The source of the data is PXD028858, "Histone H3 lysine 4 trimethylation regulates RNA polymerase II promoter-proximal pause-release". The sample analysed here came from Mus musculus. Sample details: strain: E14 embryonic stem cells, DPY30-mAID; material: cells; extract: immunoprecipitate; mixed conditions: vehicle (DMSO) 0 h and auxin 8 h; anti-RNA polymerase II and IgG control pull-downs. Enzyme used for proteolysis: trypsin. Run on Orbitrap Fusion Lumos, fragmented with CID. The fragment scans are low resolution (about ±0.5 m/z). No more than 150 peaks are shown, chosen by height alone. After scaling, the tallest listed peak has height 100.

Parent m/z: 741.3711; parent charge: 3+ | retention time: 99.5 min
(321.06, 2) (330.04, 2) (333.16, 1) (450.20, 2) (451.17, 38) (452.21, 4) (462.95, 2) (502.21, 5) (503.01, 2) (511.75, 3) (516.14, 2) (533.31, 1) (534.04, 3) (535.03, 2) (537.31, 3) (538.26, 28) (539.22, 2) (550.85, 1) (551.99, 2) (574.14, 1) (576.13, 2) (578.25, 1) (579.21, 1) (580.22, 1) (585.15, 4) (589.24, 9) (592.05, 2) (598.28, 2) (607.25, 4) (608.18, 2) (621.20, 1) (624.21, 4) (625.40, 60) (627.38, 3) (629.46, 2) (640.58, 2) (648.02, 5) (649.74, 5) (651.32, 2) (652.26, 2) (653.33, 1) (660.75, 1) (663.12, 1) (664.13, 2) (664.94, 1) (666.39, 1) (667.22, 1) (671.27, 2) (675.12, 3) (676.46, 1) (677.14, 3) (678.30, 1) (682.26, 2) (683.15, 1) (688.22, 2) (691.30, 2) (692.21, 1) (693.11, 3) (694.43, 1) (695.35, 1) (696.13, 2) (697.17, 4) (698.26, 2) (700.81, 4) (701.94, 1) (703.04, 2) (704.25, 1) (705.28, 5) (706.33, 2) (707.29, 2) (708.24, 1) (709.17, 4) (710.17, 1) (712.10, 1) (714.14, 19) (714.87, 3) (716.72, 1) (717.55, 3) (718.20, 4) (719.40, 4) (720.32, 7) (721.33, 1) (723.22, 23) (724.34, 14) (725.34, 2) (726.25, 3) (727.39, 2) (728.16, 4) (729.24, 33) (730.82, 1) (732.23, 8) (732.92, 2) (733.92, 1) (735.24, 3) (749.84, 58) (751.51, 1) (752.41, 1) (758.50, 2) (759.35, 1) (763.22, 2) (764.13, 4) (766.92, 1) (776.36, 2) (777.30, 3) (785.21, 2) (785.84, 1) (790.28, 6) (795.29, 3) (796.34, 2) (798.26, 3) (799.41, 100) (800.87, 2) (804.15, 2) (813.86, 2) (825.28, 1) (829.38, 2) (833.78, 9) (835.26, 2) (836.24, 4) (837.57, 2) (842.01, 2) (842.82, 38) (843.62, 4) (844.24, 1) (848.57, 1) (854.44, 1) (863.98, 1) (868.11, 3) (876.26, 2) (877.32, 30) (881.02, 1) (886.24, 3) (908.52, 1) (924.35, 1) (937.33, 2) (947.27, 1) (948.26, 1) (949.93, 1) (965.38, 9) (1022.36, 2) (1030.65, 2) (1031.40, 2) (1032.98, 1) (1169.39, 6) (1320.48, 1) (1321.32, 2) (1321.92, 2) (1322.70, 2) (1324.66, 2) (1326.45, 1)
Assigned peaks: 451.17 y1+ | 538.26 y2+ | 625.40 y3+ | 724.34 y4+ | 795.29 y5+ | 836.24 b5+ | 965.38 b6+ | 1022.36 b7+ | 511.75 b7++ | 1169.39 b8+ | 585.15 b8++ | 649.74 b9++ | 714.14 b10++ | 749.84 b11++ | 799.41 b12++ | 842.82 b13++ | 607.25 y3-H2O+ | 833.78 b13-H2O++ | 877.32 b14-H2O++ | 452.21 y1+ iso1 | 539.22 y2+ iso1 | 608.18 y3-H2O+ iso1 | 725.34 y4+ iso1 | 796.34 y5+ iso1
Candidates, best first:
  (+304.21)-TEEATEGM(+15.99)EEAVSSK(+304.21) (high, 99%)
Formula: C79[13C]14H154N18[15N]4O37S | Cleavages seen: 10 of 14 | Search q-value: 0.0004 | Protein's organism: Mus musculus | Measured neutral mass: 2221.091 Da | Order not fixed by the main ion series: T1-T5